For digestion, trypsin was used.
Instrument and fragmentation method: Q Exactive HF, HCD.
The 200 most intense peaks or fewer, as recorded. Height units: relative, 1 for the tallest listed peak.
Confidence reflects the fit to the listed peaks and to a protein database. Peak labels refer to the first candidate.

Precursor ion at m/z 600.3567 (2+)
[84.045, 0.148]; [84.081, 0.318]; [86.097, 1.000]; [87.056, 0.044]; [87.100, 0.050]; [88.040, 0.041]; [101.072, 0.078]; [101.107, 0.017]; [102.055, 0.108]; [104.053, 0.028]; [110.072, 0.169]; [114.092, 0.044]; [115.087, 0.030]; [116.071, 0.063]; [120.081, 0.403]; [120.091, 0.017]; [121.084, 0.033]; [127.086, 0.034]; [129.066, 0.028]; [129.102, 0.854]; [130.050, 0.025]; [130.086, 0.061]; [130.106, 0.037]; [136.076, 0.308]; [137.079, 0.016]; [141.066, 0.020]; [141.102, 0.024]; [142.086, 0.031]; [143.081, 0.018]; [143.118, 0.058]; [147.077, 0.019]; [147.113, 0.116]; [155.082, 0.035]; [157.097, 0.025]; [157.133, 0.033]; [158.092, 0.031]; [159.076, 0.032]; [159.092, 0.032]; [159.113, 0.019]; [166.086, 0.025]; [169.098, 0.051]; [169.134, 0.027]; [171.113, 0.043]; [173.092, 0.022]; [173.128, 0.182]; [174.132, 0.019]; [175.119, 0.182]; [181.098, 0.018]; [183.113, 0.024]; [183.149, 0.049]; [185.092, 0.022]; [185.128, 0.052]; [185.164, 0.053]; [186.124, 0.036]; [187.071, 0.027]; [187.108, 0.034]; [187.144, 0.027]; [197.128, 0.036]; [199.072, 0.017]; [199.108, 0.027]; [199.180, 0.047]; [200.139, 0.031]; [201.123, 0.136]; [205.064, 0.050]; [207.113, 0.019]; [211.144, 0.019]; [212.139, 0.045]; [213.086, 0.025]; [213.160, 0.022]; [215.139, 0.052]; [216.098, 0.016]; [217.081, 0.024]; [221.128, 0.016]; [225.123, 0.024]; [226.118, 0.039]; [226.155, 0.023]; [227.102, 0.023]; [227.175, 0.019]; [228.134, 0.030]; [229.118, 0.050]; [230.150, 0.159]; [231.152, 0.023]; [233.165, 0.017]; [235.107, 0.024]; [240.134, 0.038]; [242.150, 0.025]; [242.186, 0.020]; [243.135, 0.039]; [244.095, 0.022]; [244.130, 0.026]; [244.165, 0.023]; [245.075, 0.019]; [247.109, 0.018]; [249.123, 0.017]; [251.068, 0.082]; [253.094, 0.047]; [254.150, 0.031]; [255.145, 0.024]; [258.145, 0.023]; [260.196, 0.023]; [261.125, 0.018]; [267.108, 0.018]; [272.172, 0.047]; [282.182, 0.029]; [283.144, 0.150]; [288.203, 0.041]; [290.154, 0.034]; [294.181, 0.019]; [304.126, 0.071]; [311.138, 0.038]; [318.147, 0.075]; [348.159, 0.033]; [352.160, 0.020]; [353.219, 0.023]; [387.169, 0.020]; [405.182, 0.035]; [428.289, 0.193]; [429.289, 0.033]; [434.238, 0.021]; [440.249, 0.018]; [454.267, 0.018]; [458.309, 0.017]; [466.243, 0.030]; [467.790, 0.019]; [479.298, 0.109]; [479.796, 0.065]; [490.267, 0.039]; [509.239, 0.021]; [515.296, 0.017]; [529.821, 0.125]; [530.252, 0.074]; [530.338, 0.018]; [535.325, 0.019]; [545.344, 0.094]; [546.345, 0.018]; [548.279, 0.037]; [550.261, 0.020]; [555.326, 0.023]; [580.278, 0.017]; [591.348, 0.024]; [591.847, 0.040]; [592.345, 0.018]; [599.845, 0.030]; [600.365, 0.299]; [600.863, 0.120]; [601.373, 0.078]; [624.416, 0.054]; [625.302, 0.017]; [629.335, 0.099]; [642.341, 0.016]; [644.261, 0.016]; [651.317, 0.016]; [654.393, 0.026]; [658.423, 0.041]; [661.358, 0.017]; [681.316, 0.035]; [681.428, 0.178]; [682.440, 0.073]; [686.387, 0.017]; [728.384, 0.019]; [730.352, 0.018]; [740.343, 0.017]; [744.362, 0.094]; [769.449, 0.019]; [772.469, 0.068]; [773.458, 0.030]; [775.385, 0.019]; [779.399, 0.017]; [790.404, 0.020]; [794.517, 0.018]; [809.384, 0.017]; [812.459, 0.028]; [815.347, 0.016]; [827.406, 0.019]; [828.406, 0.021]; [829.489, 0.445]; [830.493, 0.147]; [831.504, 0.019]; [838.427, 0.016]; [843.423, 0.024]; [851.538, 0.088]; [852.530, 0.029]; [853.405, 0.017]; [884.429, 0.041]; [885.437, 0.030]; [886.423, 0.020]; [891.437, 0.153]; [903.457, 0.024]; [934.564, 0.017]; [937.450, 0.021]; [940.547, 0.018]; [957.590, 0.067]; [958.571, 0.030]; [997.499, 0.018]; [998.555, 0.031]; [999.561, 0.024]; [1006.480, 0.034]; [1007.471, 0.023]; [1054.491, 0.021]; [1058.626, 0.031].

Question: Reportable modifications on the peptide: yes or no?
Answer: Yes. Reportable: acetylation on the N-terminus.

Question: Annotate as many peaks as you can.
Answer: 84.081 -> Imm-K-NH3; 86.097 -> Imm-L/I; 87.056 -> Imm-N; 87.100 -> Imm-L/I M+1; 101.107 -> Imm-K; 114.092 -> a1; 142.086 -> b1; 158.092 -> y1-NH3; 175.119 -> y1; 215.139 -> a2; 225.123 -> b2-H2O; 240.134 -> internal SAV-H2O; 243.135 -> b2; 258.145 -> internal SAV; 288.203 -> y2; 353.219 -> b3-H2O; 458.309 -> y4; 479.298 -> y9(2+); 479.796 -> y9(2+) M+1; 529.821 -> y10(2+); 545.344 -> y5; 546.345 -> y5 M+1; 591.348 -> prec-H2O(2+); 591.847 -> prec-NH3(2+); 592.345 -> prec-NH3(2+) M+1; 658.423 -> y6; 772.469 -> y7; 812.459 -> y8-NH3; 829.489 -> y8; 830.493 -> y8 M+1; 831.504 -> y8 M+2; 957.590 -> y9; 1058.626 -> y10

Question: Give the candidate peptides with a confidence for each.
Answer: (ac)-VTKGNLSAVLR (confidence 99%)